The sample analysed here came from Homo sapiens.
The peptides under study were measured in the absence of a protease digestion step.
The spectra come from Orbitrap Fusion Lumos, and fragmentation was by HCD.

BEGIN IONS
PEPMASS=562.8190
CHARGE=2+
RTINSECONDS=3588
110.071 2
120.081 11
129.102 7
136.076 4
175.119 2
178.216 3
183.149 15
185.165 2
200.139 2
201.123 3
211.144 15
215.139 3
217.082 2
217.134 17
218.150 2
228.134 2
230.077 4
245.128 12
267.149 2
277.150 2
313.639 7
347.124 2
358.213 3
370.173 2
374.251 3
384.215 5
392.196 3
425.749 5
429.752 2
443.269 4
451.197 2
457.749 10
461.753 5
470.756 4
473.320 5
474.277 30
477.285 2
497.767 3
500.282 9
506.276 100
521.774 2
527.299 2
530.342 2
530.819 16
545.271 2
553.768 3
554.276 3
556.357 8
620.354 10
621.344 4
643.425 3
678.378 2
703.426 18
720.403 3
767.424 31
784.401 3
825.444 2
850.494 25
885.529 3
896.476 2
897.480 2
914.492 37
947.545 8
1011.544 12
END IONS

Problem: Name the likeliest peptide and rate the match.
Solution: LPFFM(ox)VRKA
Reliability: very strong, 99%

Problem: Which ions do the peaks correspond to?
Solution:
| m/z | ion |
|---|---|
| 120.08 | Imm-F |
| 183.15 | a2 |
| 200.14 | y2-18 |
| 201.12 | y2-17 |
| 211.14 | b2 |
| 217.13 | int. PF-28 |
| 218.15 | y2 |
| 245.13 | int. PF |
| 358.21 | b3 |
| 374.25 | y3 |
| 384.22 | y6^2+ |
| 392.20 | int. PFF |
| 425.75 | y7-64^2+ |
| 457.75 | y7^2+ |
| 473.32 | y4 |
| 474.28 | y8-64^2+ |
| 497.77 | y8-17^2+ |
| 506.28 | y8^2+ |
| 530.82 | precursor-64^2+ |
| 556.36 | y5-64 |
| 620.35 | y5 |
| 703.43 | y6-64 |
| 767.42 | y6 |
| 850.49 | y7-64 |
| 914.49 | y7 |
| 947.55 | y8-64 |
| 1011.54 | y8 |

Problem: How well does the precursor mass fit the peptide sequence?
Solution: The theoretical m/z is 562.8179, which gives an error of +2.0 ppm.

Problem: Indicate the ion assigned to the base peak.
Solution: m/z 506.276 is y8^2+: the last 8 residues (PFFMVRKA), charge 2+.

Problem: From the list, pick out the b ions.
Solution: b2 and b3.